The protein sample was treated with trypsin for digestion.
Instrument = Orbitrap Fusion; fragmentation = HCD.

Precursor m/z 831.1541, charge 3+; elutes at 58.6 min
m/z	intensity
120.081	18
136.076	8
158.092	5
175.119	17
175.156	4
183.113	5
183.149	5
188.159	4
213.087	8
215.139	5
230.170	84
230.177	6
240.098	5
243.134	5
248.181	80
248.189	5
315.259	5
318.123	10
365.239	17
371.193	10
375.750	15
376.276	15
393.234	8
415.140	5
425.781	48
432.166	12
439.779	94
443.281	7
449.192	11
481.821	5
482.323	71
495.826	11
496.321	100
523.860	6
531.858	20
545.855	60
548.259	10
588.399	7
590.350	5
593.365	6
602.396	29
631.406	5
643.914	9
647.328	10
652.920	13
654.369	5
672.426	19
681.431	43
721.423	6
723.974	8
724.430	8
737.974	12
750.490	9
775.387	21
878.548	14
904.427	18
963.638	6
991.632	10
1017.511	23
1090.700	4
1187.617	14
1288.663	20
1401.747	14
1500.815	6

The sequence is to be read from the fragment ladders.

The neutral mass of the precursor (m/z 831.1541, 3+) is 2490.440 Da.

y series, C-terminal end first, starting from the mass of water plus a proton (19.018):
y1 175.119: +156.101 = R
y3 449.192: +274.073 = a gap that may be C(+57.02) + N (this step gives no order)
y4 548.259: +99.067 = V
y5 647.328: +99.069 = V
y6 775.387: +128.059 = Q
y7 904.427: +129.040 = E
y8 1017.511: +113.084 = L/I
y10 1187.617: +170.106 = a gap that may be A + V, or G + L/I (this step gives no order)
y11 1288.663: +101.046 = T
y12 1401.747: +113.084 = L/I
y13 1500.815: +99.068 = V
Between the last y ion and the whole peptide (MH+): 990.63 = a stretch of undetermined residues

Stepping through the b ions from the N-terminus, beginning from a proton (1.007):
b1 393.234: +392.227 = Y with the terminal +229.16
b2 750.490: +357.256 = K(+229.16)
b3 878.548: +128.058 = Q
b4 991.632: +113.084 = L/I
b5 1090.700: +99.068 = V

Result: (tmt)-YK(tmt)QLVLT[170.106]LEQVV[274.073]R, incomplete where a mass is shown. L stands for leucine or isoleucine, which have the same mass.

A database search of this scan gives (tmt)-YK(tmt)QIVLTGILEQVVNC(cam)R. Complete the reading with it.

Gap 170.106 -> GI (170.106)
Gap 274.073 -> NC(cam) (274.074)
Its calculated mass is 2490.440 Da, and the precursor gives 2490.440.

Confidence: secure, 99%
Peak labels: Y immonium = 136.076, y1-NH3 = 158.092, y1 = 175.119, int LT = 215.139, whole tag = 230.170, int LE = 243.134, y2-NH3 = 318.123, a1 = 365.239, int LEQ = 371.193, b2++ = 375.750, b1 = 393.234, y3-NH3 = 432.166, b3++ = 439.779, y3 = 449.192, b4++ = 496.321, b5++ = 545.855, y4 = 548.259, b6++ = 602.396, b7-H2O++ = 643.914, y5 = 647.328, b7++ = 652.920, b8-H2O++ = 672.426, b8++ = 681.431, b9++ = 737.974, b2 = 750.490, y6 = 775.387, b3 = 878.548, y7 = 904.427, a4 = 963.638, b4 = 991.632, y8 = 1017.511, b5 = 1090.700, y10 = 1187.617, y11 = 1288.663, y12 = 1401.747, y13 = 1500.815